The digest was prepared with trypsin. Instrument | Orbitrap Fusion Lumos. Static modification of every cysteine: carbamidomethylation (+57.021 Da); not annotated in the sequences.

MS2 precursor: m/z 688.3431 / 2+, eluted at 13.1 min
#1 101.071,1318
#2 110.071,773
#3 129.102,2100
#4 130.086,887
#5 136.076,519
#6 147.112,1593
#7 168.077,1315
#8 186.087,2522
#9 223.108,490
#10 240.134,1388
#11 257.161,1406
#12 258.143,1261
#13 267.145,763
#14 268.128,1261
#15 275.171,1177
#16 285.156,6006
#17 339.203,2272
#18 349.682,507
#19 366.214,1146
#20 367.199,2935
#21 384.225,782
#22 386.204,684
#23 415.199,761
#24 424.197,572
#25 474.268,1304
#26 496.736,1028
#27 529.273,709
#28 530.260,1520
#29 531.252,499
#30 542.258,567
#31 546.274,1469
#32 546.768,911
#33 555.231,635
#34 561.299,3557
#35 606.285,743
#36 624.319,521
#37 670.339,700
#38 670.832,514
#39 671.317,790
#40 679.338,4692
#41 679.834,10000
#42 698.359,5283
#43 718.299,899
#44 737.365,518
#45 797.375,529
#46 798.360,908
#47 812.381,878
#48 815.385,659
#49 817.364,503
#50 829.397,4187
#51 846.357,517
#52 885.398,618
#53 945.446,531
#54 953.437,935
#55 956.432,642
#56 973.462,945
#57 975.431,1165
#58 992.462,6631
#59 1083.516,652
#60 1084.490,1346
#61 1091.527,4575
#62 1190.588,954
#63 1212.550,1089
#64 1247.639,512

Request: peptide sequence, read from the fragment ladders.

For the precursor at m/z 688.3431 in charge state 2+, the neutral mass is 1374.672 Da.

y ions, from the C-terminus, starting at water plus a proton (19.018):
y1 147.112: +128.094 = K
y2 275.171: +128.059 = Q
y4 474.268: +199.097 = perhaps A + Q (order unknown)
y5 561.299: +87.031 = S
y6 698.359: +137.060 = H
y7 829.397: +131.038 = M
y8 992.462: +163.065 = Y
y9 1091.527: +99.065 = V
y10 1190.588: +99.061 = V
Spacing between the final y ion and MH+: 185.09 = perhaps A + N, or G + Q (order unknown)

The b series goes from the N-terminus, and its starting value is a proton (1.007):
b2 186.087: +185.080 = perhaps A + N, or G + Q (order unknown)
b3 285.156: +99.069 = V
b4 384.225: +99.069 = V
b 815.385: +431.160 = a stretch that the mass alone does not identify
b 973.462: +158.077 = perhaps A + S, or G + T (order unknown)
Last b -> MH+ - H2O (whole peptide): 384.21 = a stretch that the mass alone does not identify

The complement of y 474.268 lies 71.04 from b 973.462: A
The complement of y 275.171 lies 128.05 from b 973.462: Q

Together the steps give (185.080 Da)VVYMHSAQQK, with each open stretch written as its mass.

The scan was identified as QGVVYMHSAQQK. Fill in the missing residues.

185.080 = QG (calculated 185.080)
The whole peptide comes to 1374.671 Da, against 1374.672 measured.

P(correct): 99%
Peak labels:
  101.071 a1
  110.071 Imm-H
  129.102 y1-H2O
  130.086 y1-NH3
  136.076 Imm-Y
  147.112 y1
  168.077 b2-H2O
  186.087 b2
  257.161 a3
  258.143 y2-NH3
  267.145 b3-H2O
  268.128 b3-NH3
  275.171 y2
  285.156 b3
  349.682 y6^2
  366.214 b4-H2O
  367.199 b4-NH3
  384.225 b4
  386.204 y3-NH3
  415.199 y7^2
  424.197 internal HSAQ
  474.268 y4
  496.736 y8^2
  529.273 b5-H2O
  530.260 b5-NH3
  542.258 b10-H2O^2
  546.274 y9^2
  561.299 y5
  606.285 b11-H2O^2
  624.319 y11^2
  679.338 precursor-H2O^2
  679.834 precursor-NH3^2
  698.359 y6
  797.375 b7-H2O
  798.360 b7-NH3
  812.381 y7-NH3
  815.385 b7
  829.397 y7
  885.398 b8-NH3
  956.432 b9-NH3
  973.462 b9
  975.431 y8-NH3
  992.462 y8
  1083.516 b10-H2O
  1084.490 b10-NH3
  1091.527 y9
  1190.588 y10
  1212.550 b11-NH3
  1247.639 y11